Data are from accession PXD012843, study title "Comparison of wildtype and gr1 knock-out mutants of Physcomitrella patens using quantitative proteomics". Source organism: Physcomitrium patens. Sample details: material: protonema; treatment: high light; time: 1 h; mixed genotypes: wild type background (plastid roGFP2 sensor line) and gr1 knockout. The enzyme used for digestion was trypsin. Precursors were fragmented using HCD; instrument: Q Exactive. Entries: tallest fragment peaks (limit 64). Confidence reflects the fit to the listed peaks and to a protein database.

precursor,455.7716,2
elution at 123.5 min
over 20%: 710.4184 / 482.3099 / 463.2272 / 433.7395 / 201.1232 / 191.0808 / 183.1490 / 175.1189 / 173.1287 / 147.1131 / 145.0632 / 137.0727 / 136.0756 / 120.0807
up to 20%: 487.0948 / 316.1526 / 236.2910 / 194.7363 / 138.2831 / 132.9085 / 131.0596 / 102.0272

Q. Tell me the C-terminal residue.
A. The residue is arginine (R).

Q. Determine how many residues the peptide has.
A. A total of 8 residues.

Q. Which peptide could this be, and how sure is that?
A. SLDLPPIR
Certainty: strong
Other candidates: none close

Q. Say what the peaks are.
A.
* 175.1189 = y1 +R
* 482.3099 = y4 +PPI
* 710.4184 = y6 +DL
* 201.1232 = b2 +SL
* 316.1526 = b3 +D
* 173.1287 = a2

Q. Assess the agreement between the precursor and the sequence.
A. Calculated m/z 455.7715 implies an error of +0.3 ppm.